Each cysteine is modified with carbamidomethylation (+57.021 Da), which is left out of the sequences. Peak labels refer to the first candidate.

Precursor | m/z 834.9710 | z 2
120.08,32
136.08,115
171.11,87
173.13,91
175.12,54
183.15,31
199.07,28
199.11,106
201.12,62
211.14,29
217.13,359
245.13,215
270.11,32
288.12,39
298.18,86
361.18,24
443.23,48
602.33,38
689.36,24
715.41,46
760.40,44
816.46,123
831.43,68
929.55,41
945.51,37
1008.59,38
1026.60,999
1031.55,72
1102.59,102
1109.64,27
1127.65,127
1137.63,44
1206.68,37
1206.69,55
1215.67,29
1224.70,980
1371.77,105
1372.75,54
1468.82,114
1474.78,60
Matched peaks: 175.12 y1 +R, 361.18 y3 +GE, 602.33 y5 +QL, 715.41 y6 +L, 816.46 y7 +T, 929.55 y8 +L, 1026.60 y9 +P, 1127.65 y10 +T, 1224.70 y11 +P, 1371.77 y12 +F, 1468.82 y13 +P, 201.12 b2 +SL, 298.18 b3 +P, 1008.59 y9-H2O, 1109.64 y10-H2O, 1206.69 y11-H2O, 173.13 a2, 171.11 internal LG, 183.15 internal LP-CO, 199.11 internal PT, 211.14 internal LP, 217.13 internal PF-CO, 245.13 internal PF, 443.23 internal PFPT, 120.08 immonium F
Match: SLPFPTPLTLQLGER
Conf.: secure
Modifications: none
Elemental formula: C77H125N19O22
Mass error: +1.7 ppm
Bond coverage: 11 of 14
Protein match: SET domain-containing protein (Tb09.211.1620, Q38DZ4)
Residues: 1043-1057
Taxon: Trypanosoma brucei

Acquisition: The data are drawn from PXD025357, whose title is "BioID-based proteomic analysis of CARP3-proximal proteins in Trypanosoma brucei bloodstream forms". The biological material was derived from Trypanosoma brucei. Conditions of this sample: material: cells; time: bloodstream form. Digestion enzyme: trypsin. MS instrument: Q Exactive. These are deconvoluted peaks, so an ion of higher charge, the precursor included, can appear at its 1+ m/z.